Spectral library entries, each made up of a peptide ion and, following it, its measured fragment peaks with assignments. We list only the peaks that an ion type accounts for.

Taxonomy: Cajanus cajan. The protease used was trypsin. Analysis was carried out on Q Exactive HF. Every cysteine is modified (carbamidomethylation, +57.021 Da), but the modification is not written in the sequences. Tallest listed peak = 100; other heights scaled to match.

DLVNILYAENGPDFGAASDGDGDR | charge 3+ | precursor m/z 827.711
920.371 : 100 [y10]
519.215 : 72 [y5]
792.312 : 63 [y8]
721.275 : 63 [y7]
347.167 : 58 [y3]
201.123 : 52 [a2]
229.118 : 51 [b2]
1067.441 : 42 [y11]
213.087 : 39 [int(PD)]
175.119 : 39 [y1]
863.349 : 37 [y9]
136.076 : 32 [immonium Y]
442.229 : 29 [b4]
555.314 : 27 [b5]
185.092 : 27 [int(PD-CO)]
328.186 : 25 [b3]
634.244 : 24 [y6]
1279.515 : 22 [y13]
214.118 : 21 [int(VN)]
270.108 : 21 [int(GPD)]
200.140 : 17 [int(NI-CO)]
228.135 : 15 [int(NI)]
327.203 : 14 [int(LVN)]
1336.542 : 14 [y14]
341.218 : 12 [int(NIL)]
668.397 : 7 [b6]
1182.464 : 7 [y12]
Conf.: very high

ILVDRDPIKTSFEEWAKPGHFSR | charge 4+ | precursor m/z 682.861
700.353 : 100 [y6]
712.399 : 40 [b6]
922.537 : 23 [b8]
828.449 : 18 [y7]
899.487 : 17 [y8]
199.181 : 15 [a2]
894.543 : 15 [a8]
159.092 : 12 [immonium W]
839.902 : 11 [y14 2+]
603.301 : 11 [y5]
809.452 : 9 [b7]
227.176 : 8 [b2]
350.680 : 8 [y6 2+]
1085.566 : 8 [y9]
834.755 : 8 [y21 3+]
789.378 : 7 [y13 2+]
1214.601 : 7 [y10]
175.119 : 6 [y1]
409.218 : 6 [y3]
1050.630 : 5 [b9]
273.642 : 4 [y4 2+]
745.864 : 4 [y12 2+]
Conf.: very high

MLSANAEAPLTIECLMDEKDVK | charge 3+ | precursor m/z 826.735
217.137 : 100 [a2]
1690.836 : 48 [y14]
1266.571 : 48 [y10]
246.181 : 33 [y2]
845.920 : 31 [y14 2+]
245.133 : 30 [b2]
1480.705 : 27 [y12]
1379.659 : 27 [y11]
864.414 : 21 [y7]
1137.526 : 21 [y9]
312.191 : 20 [int(PLT)]
147.113 : 18 [y1]
294.181 : 18 [int(PLT-H2O)]
618.345 : 17 [y5]
273.119 : 15 [int(SAN)]
332.164 : 15 [b3]
733.372 : 14 [y6]
881.442 : 14 [y15 2+]
314.153 : 13 [b3-H2O]
977.496 : 13 [y8]
315.130 : 11 [int(NAE)]
344.156 : 10 [int(SANA)]
1248.562 : 10 [y10-H2O]
130.086 : 10 [y1-NH3]
500.216 : 10 [b5-NH3]
272.124 : 9 [int(AEA)]
489.302 : 6 [y4]
1761.890 : 6 [y15]
1593.793 : 5 [y13]
Conf.: very high

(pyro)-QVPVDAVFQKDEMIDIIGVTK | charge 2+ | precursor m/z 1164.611
312.155 : 100 [int(PVD)]
383.193 : 76 [int(PVDA)]
593.294 : 73 [b6]
522.255 : 61 [b5]
404.251 : 48 [y4]
248.160 : 43 [y2]
1636.856 : 31 [y14]
1233.635 : 30 [y11]
517.334 : 27 [y5]
1361.734 : 21 [y12]
1698.793 : 18 [b15]
276.134 : 12 [int(FQ)]
692.365 : 12 [b7]
1472.767 : 12 [y13-NH3]
630.419 : 11 [y6]
1339.665 : 10 [b12]
818.936 : 9 [y14 2+]
130.086 : 9 [y1-NH3]
482.262 : 8 [int(PVDAV)]
989.571 : 8 [y9]
308.160 : 7 [b3]
Conf.: very high